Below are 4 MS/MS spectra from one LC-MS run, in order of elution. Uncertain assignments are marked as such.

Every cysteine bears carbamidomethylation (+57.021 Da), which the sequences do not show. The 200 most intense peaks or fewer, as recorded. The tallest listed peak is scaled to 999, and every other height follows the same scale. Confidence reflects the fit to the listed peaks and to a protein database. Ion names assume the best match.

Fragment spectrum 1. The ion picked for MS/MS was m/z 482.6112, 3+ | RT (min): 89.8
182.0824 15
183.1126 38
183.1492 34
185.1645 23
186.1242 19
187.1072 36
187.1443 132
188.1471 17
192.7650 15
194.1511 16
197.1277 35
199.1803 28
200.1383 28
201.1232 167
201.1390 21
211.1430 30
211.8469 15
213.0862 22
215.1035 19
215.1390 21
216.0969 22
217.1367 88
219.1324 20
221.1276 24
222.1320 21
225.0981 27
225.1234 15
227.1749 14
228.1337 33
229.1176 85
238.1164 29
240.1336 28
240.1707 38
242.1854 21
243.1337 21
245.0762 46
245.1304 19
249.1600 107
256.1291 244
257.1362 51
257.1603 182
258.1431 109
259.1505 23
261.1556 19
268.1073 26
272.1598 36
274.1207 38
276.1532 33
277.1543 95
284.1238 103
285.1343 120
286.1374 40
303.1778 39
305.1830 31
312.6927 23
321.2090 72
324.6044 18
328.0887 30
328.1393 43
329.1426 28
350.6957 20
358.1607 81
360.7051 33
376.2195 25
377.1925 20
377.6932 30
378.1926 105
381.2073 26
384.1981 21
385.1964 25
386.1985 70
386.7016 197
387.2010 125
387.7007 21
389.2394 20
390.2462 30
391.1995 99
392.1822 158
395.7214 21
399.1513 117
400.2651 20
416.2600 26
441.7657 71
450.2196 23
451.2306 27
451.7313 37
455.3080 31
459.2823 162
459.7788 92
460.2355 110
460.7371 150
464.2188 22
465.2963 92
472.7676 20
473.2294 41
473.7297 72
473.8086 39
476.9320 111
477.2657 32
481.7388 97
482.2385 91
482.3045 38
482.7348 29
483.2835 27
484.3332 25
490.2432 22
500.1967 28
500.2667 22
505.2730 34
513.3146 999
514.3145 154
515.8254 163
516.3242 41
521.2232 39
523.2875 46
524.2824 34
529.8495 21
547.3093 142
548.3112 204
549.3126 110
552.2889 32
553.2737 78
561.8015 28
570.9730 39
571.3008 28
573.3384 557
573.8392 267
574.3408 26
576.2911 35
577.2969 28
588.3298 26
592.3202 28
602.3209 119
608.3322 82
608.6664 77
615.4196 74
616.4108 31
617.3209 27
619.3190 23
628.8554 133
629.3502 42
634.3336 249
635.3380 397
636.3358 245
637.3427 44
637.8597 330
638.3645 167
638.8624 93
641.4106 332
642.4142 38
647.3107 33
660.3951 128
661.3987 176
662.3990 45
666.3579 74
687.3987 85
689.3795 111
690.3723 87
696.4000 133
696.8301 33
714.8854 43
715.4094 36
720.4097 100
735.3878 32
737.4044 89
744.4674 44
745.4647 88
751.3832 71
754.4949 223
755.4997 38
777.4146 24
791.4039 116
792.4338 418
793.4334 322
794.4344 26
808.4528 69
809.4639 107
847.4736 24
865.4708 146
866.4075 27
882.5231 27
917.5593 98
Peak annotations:
  303.1778 y2 +QR
  416.2600 y3 +I
  513.3146 y4 +P
  257.1603 y4 2+
  641.4106 y5 +K
  321.2090 y5 2+
  754.4949 y6 +L
  917.5593 y7 +Y
  459.2823 y7 2+
  515.8254 y8 2+ +L
  573.3384 y9 2+ +D
  637.8597 y10 2+ +E
  312.6927 y5-NH3 2+
  628.8554 y10-H2O 2+
  284.1238 b2-NH3
  399.1513 b3-NH3
  256.1291 b4-H2O 2+
  476.9320 prec-NH3 3+
  358.1607 int. EDL
  392.1822 int. DLY
  521.2232 int. EDLY
  477.2657 prec-NH3 3+ 13C
  514.3145 y4 13C
  516.3242 y8 2+ 13C
  573.8392 y9 2+ 13C
  574.3408 y9 2+ 13C2
  638.3645 y10 2+ 13C
  638.8624 y10 2+ 13C2
  642.4142 y5 13C
  755.4997 y6 13C
Peptide: [Carbamyl]-KEDLYLKPIQR
Reliability: 0.70
Next best: K[Carbamyl]EDLYLKPIQR (0.30)
The site of the modification is ambiguous.

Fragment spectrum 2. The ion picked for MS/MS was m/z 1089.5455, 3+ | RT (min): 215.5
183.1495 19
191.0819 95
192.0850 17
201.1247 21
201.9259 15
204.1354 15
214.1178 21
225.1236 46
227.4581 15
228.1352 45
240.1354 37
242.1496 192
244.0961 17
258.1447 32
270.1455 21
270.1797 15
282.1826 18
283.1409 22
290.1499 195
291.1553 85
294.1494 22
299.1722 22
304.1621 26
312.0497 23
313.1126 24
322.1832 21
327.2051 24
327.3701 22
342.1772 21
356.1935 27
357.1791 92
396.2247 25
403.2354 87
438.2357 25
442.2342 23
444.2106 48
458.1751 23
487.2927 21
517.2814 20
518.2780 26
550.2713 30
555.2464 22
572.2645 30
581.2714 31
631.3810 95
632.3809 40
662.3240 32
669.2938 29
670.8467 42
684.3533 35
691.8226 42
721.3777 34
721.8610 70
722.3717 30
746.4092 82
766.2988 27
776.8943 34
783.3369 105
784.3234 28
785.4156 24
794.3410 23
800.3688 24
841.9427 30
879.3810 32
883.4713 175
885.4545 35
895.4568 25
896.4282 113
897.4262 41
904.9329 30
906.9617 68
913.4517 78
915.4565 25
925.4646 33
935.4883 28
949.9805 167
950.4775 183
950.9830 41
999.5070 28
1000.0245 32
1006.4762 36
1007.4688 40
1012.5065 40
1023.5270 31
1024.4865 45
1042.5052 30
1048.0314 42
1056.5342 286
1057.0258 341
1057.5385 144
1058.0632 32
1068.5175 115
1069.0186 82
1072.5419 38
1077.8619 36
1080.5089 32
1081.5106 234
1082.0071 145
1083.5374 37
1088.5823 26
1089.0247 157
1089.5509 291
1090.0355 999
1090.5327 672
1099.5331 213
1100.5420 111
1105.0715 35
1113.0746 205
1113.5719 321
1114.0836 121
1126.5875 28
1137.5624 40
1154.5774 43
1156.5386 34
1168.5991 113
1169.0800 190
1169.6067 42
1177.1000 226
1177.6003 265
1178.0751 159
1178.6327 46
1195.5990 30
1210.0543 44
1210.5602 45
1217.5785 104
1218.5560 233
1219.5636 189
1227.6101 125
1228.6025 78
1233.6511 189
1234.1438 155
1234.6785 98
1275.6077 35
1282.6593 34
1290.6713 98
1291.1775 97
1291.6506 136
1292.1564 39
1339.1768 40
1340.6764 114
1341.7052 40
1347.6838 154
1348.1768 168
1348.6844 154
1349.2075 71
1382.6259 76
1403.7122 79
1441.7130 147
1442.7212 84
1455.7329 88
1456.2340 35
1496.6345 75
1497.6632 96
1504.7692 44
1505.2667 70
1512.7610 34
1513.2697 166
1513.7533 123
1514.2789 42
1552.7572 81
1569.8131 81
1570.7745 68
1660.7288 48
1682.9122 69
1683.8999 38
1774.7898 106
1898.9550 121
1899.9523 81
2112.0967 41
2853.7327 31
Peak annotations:
  304.1621 y2 +ER
  631.3810 y5 +TLL
  746.4092 y6 +D
  883.4713 y7 +H
  442.2342 y7 2+
  1012.5065 y8 +E
  1099.5331 y9 +S
  550.2713 y9 2+
  1227.6101 y10 +Q
  1340.6764 y11 +L
  670.8467 y11 2+
  1441.7130 y12 +T
  721.3777 y12 2+
  1569.8131 y13 +Q
  785.4156 y13 2+
  841.9427 y14 2+ +L
  1898.9550 y16 +SE
  949.9805 y16 2+
  999.5070 y17 2+ +V
  2112.0967 y18 +N
  1056.5342 y18 2+
  1113.0746 y19 2+ +I
  1177.1000 y20 2+ +Q
  1233.6511 y21 2+ +L
  1290.6713 y22 2+ +N
  1347.6838 y23 2+ +N
  1512.7610 y26 2+ +DSQ
  242.1496 b2 +LQ
  357.1791 b3 +D
  444.2106 b4 +S
  572.2645 b5 +Q
  800.3688 b7 +NN
  913.4517 b8 +L
  1154.5774 b10 +QI
  1081.5106 y9-H2O
  662.3240 y11-NH3 2+
  1552.7572 y13-NH3
  776.8943 y13-NH3 2+
  1048.0314 y18-NH3 2+
  1168.5991 y20-NH3 2+
  1339.1768 y23-NH3 2+
  225.1236 b2-NH3
  555.2464 b5-NH3
  669.2938 b6-NH3
  783.3369 b7-NH3
  896.4282 b8-NH3
  1024.4865 b9-NH3
  1137.5624 b10-NH3
  1126.5875 a10
  1083.5374 prec-NH3 3+
  214.1178 int. NV
  228.1352 int. NL
  244.0961 int. QD
  327.2051 int. INV
  342.1772 int. NNL
  356.1935 int. NLQ
  632.3809 y5 13C
  897.4262 b8-NH3 13C
  950.4775 y16 2+ 13C
  950.9830 y16 2+ 13C2
  1100.5420 y9 13C
  1113.5719 y19 2+ 13C
  1177.6003 y20 2+ 13C
  1234.1438 y21 2+ 13C
  1291.1775 y22 2+ 13C
  1348.1768 y23 2+ 13C
  1348.6844 y23 2+ 13C2
  1442.7212 y12 13C
  1513.2697 y26 2+ 13C
  1899.9523 y16 13C
Peptide: LQDSQNNLQINVSELQTLQSEHDTLLER selected as M+1
Reliability: 0.90

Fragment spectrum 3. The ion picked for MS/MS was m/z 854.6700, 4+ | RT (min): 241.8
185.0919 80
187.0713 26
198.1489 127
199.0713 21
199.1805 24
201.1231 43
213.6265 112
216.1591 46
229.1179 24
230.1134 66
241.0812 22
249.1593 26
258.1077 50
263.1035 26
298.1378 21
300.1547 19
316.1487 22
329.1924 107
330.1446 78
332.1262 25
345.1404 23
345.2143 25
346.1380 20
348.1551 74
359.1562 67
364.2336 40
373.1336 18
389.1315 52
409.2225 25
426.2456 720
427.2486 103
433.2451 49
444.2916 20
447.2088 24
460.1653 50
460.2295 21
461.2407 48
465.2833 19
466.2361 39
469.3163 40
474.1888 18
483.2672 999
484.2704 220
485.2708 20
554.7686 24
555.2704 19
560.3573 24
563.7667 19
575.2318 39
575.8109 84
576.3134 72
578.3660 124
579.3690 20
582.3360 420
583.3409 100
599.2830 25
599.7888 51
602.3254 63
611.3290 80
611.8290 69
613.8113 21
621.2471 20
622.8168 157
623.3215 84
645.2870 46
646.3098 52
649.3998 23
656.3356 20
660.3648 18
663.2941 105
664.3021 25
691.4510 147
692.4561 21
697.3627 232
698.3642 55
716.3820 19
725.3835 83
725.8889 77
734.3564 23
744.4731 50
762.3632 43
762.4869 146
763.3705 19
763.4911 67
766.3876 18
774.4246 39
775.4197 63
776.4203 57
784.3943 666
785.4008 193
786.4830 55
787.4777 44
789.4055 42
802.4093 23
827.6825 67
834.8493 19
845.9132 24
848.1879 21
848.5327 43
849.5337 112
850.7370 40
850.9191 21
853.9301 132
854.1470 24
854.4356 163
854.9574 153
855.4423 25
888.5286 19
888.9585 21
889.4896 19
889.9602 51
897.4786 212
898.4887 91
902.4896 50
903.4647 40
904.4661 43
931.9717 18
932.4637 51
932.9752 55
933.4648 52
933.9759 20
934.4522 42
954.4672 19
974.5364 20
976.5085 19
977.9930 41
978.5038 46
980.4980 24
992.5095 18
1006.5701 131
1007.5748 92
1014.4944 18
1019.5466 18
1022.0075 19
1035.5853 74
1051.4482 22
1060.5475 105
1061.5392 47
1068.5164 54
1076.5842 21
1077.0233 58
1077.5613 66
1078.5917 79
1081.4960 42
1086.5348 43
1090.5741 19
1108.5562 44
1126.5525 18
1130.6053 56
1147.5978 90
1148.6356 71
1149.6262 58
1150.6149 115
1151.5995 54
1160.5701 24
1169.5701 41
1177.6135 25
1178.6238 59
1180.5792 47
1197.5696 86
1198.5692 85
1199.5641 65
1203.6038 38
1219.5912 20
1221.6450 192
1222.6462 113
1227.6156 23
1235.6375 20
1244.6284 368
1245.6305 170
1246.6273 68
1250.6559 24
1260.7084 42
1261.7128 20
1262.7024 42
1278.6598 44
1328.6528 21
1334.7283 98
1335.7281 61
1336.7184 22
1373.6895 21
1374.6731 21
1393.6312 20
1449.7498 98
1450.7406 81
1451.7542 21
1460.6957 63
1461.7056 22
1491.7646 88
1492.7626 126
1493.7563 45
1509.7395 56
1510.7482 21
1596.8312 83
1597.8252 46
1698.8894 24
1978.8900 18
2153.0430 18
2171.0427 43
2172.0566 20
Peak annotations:
  329.1924 y3 +PGR
  426.2456 y4 +P
  213.6265 y4 2+
  483.2672 y5 +G
  582.3360 y6 +V
  697.3627 y7 +D
  784.3943 y8 +S
  897.4786 y9 +I
  1060.5475 y10 +Y
  1244.6284 y12 +PS
  622.8168 y12 2+
  1460.6957 y14 +SE
  364.2336 b3 +ILH
  465.2833 b4 +T
  578.3660 b5 +L
  691.4510 b6 +L
  762.4869 b7 +A
  1035.5853 b10 +SGE
  1150.6149 b11 +D
  575.8109 b11 2+
  1221.6450 b12 +A
  611.3290 b12 2+
  1334.7283 b13 +L
  1449.7498 b14 +D
  725.3835 b14 2+
  1596.8312 b15 +F
  977.9930 b18 2+ +TQE
  2171.0427 b20 +SE
  409.2225 y4-NH3
  466.2361 y5-NH3
  766.3876 y8-H2O
  613.8113 y12-H2O 2+
  560.3573 b5-H2O
  744.4731 b7-H2O
  888.5286 b9-H2O
  602.3254 b12-H2O 2+
  716.3820 b14-H2O 2+
  904.4661 b17-H2O 2+
  2153.0430 b20-H2O
  1077.0233 b20-H2O 2+
  1169.5701 b22-NH3 2+
  199.1805 a2
  185.0919 int. PS
  187.0713 int. GE
  201.1231 int. IS
  229.1179 int. LD
  230.1134 int. TQ
  258.1077 int. QE
  263.1035 int. DF
  298.1378 int. ISD-H2O
  300.1547 int. DAL
  316.1487 int. ISD
  330.1446 int. PSY-H2O
  345.1404 int. QES
  348.1551 int. PSY
  359.1562 int. TQE
  373.1336 int. GEDA
  389.1315 int. SGED
  461.2407 int. PSYI
  663.2941 int. PSYISD
  427.2486 y4 13C
  484.2704 y5 13C
  485.2708 y5 13C2
  576.3134 b11 2+ 13C
  579.3690 b5 13C
  583.3409 y6 13C
  611.8290 b12 2+ 13C
  623.3215 y12 2+ 13C
  664.3021 int. PSYISD 13C
  692.4561 b6 13C
  698.3642 y7 13C
  725.8889 b14 2+ 13C
  763.4911 b7 13C
  785.4008 y8 13C
  898.4887 y9 13C
  1222.6462 b12 13C
  1245.6305 y12 13C
  1246.6273 y12 13C2
  1335.7281 b13 13C
  1450.7406 b14 13C
  1451.7542 b14 13C2
  1461.7056 y14 13C
  1597.8252 b15 13C
  2172.0566 b20 13C
Peptide: ILHTLLASGEDALDFTQESEPSYISDVGPPGR selected as M+1
Reliability: 0.80
Next best: ILHTLLASGEDALDFTQ[Deamidated]ESEPSYISDVGPPGR (0.05)
The extra dalton could be deamidation or an isotope peak.

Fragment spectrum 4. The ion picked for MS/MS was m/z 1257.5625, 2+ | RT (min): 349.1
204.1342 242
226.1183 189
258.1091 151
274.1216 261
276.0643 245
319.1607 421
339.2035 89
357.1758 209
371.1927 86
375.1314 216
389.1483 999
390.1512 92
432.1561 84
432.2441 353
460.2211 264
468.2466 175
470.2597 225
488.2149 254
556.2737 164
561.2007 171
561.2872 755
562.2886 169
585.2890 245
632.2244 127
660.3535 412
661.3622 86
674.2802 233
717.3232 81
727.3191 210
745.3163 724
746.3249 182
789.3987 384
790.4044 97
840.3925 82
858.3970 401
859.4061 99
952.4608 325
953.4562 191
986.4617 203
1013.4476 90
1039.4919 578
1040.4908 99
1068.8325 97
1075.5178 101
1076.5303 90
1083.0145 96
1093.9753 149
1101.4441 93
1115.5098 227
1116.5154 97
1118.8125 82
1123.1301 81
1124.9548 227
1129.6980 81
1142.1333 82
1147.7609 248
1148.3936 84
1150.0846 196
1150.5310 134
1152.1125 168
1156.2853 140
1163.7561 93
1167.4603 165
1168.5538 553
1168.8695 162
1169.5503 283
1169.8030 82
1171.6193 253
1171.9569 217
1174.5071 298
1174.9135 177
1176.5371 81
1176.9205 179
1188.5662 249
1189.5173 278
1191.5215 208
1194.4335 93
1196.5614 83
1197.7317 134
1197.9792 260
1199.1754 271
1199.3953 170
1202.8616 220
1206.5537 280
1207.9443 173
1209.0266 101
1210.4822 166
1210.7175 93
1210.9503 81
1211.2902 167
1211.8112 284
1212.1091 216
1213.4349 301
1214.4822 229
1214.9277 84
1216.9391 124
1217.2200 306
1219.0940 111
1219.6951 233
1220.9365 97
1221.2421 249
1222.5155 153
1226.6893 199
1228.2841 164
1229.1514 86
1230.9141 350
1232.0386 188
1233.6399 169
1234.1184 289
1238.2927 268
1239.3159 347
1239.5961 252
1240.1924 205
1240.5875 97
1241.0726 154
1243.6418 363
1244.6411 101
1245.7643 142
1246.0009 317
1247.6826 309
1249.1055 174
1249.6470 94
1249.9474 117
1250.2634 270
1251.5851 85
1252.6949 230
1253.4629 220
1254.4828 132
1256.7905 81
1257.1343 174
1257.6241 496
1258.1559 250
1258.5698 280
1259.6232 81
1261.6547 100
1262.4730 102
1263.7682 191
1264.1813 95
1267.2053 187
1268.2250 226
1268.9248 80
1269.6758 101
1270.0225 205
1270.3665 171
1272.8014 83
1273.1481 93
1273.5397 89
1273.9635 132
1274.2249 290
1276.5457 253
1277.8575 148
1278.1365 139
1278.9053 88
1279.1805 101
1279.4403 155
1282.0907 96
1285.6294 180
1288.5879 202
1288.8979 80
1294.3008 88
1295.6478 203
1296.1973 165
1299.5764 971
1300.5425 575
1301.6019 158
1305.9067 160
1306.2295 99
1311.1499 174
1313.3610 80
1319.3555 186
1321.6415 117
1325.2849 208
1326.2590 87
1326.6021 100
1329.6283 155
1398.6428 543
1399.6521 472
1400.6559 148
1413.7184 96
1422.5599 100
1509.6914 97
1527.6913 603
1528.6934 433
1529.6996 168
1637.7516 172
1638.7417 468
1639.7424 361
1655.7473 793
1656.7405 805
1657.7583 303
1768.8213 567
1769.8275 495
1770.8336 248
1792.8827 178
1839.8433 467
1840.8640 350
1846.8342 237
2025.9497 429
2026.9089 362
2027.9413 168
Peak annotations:
  204.1342 y2 +GK
  319.1607 y3 +D
  432.2441 y4 +I
  561.2872 y5 +E
  660.3535 y6 +V
  789.3987 y7 +E
  952.4608 y8 +Y
  1039.4919 y9 +S
  1299.5764 y11 +ME
  1398.6428 y12 +V
  1527.6913 y13 +E
  1655.7473 y14 +Q
  1768.8213 y15 +I
  274.1216 b2 +LC
  389.1483 b3 +D
  488.2149 b4 +V
  674.2802 b6 +GE
  745.3163 b7 +A
  858.3970 b8 +I
  986.4617 b9 +Q
  1115.5098 b10 +E
  1150.5310 y10-H2O
  1191.5215 y21-H2O 2+
  840.3925 b8-H2O
  1196.5614 b11-H2O
  460.2211 a4
  717.3232 a7
  258.1091 int. QE
  276.0643 int. CD
  357.1758 int. QEV
  371.1927 int. IQE
  375.1314 int. CDV
  432.1561 int. CDVG
  470.2597 int. IQEV
  390.1512 b3 13C
  562.2886 y5 13C
  661.3622 y6 13C
  746.3249 b7 13C
  790.4044 y7 13C
  859.4061 b8 13C
  953.4562 y8 13C
  1040.4908 y9 13C
  1116.5154 b10 13C
  1399.6521 y12 13C
  1400.6559 y12 13C2
  1528.6934 y13 13C
  1529.6996 y13 13C2
  1656.7405 y14 13C
  1769.8275 y15 13C
  1770.8336 y15 13C2
Peptide: LCDVGEAIQEVMESYEVEIDGK selected as M+1
Reliability: 0.90

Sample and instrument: The sample derives from Homo sapiens. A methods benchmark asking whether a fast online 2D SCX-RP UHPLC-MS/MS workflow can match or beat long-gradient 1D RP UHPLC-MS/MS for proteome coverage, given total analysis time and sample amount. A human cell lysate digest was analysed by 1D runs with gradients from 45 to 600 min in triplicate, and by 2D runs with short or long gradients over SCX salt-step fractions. The digest was prepared with trypsin. Fragmentation was done with HCD.